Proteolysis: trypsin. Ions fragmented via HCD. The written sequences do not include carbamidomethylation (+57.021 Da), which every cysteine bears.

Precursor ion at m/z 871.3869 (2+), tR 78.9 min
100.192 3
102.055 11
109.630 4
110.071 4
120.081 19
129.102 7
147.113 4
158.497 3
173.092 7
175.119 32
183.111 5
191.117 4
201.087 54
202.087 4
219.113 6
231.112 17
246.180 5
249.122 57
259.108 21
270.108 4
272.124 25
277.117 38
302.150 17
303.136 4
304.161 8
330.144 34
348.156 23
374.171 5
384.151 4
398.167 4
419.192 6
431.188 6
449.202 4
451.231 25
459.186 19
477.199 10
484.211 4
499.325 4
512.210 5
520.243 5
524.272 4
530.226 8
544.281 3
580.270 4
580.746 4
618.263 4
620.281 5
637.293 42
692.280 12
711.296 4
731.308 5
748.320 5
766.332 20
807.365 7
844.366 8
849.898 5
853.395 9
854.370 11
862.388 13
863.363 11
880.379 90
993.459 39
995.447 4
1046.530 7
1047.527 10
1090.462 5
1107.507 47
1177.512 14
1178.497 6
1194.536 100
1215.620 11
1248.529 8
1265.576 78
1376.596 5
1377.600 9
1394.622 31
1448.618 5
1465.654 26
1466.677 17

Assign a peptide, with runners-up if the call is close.
EFAEASNINEGEFER (99%)

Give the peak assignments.
y10 1194.536 | y7 880.379 | y11 1265.576 | a2 249.122 | int. AE 201.087 | y9 1107.507 | y5 637.293 | y8 993.459 | b2 277.117 | b3-H2O 330.144 | y1 175.119 | y12 1394.622 | y13 1465.654 | y3 451.231 | int. AEA 272.124 | b3 348.156 | b2-H2O 259.108 | y6 766.332 | F immonium 120.081 | b4-H2O 459.186 | y10-NH3 1177.512 | b8 862.388 | a1 102.055 | b4 477.199 | y12-NH3 1377.600 | b5-H2O 530.226 | y2 304.161 | int. AE-CO 173.092 | int. FA 219.113 | int. FAEA 419.192 | y6-H2O 748.320 | y12-H2O 1376.596 | y13-NH3 1448.618 | a4 449.202 | y4 580.270 | int. FA-CO 191.117